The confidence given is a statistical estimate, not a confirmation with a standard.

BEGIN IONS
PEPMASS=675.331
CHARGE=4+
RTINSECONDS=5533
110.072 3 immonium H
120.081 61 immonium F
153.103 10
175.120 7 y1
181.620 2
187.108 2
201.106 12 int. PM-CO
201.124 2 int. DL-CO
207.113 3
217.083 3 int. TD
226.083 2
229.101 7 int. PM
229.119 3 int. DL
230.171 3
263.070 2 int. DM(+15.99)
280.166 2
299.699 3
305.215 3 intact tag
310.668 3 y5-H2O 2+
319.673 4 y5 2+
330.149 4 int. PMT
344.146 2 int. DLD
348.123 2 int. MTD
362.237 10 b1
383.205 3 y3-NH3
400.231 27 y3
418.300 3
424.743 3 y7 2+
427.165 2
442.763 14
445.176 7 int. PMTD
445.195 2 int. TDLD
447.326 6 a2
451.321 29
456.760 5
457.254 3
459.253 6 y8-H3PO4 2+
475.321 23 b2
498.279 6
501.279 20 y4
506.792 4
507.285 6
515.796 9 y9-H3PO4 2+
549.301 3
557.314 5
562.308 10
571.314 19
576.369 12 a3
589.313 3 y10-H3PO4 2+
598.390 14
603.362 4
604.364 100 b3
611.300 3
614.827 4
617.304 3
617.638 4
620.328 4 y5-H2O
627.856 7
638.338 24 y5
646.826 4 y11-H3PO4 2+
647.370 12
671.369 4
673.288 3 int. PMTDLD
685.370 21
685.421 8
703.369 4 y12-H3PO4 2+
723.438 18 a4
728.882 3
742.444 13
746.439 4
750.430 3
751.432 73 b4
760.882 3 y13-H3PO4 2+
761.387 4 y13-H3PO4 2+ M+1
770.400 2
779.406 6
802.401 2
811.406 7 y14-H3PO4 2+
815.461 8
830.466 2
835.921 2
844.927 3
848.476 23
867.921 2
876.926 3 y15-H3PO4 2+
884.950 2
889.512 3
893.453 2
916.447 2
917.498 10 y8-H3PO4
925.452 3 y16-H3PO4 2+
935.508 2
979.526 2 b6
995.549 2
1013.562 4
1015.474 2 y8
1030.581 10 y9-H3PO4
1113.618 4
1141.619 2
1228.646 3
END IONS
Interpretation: (+304.21)-GLEFPMTDLDM(+15.99)LS(+79.97)PIHTPQR
Estimated probability: 0.99
Not ruled out: none
Elemental formula: C109[13C]7H186N27[15N]2O38PS2
Explained intensity: 62%
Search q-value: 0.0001
From protein: Target of Myb1 membrane trafficking protein (Tom1, O88746)
Taxon: Mus musculus
Measured neutral mass: 2697.295 Da
Order taken from the database: P5-M6, T7-L12, P14-I15, P18-Q19

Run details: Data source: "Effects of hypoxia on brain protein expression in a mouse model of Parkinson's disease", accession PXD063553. The sample under study is from Mus musculus. Recorded for this sample: strain: C57BL/6J; material: substantia nigra; extract: phosphopeptide enrichment (Fe-NTA); method: TMTpro multiplex, Orbitrap LC-MS/MS; mixed conditions: alpha-synuclein monomer or preformed fibril injection, normoxia (21% oxygen) or hypoxia (11% oxygen). The digesting enzyme was trypsin. Fragmentation technique: HCD.